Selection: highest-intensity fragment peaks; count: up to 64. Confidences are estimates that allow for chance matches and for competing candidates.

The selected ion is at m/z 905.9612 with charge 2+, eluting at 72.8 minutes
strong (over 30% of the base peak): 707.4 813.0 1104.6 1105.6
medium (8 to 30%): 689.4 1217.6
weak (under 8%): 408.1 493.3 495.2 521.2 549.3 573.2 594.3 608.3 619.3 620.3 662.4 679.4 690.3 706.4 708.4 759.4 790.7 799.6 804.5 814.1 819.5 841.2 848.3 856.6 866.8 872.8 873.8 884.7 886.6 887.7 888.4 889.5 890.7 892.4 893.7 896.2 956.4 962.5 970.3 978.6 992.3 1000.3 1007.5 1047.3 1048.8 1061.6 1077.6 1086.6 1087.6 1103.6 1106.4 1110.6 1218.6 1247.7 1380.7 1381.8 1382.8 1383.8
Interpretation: VSPFYIPTSISNMAAGR - confident, 99%
Mods: none
Chemical formula: C81H127N21O24S
Calculated monoisotopic mass: 1809.9084 Da
Error: -0.3 ppm
Bond coverage: 7 of 16
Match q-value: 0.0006
Taxon: Butyrivibrio fibrisolvens
Order not fixed by the main ion series: P3-F4, P7-S9, S11-R17
Labelled peaks: y7 (706.4); y8 (819.5); y11 (1104.6); y12 (1217.6); y13 (1380.7); y15^2+ (813.0); y16^2+ (856.6); b5 (594.3); b6 (707.4); y11-H2O (1086.6); b6-H2O (689.4); a6 (679.4); b6-H2O isotope (690.3); b6 isotope (708.4); y12 isotope (1218.6); y13 isotope (1381.8)

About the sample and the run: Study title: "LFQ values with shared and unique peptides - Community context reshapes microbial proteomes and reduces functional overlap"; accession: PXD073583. The sample: medium: YCFA medium. The digestion used trypsin. Precursors were fragmented using CID. Low-resolution MS/MS; allow 0.5 m/z on fragment masses.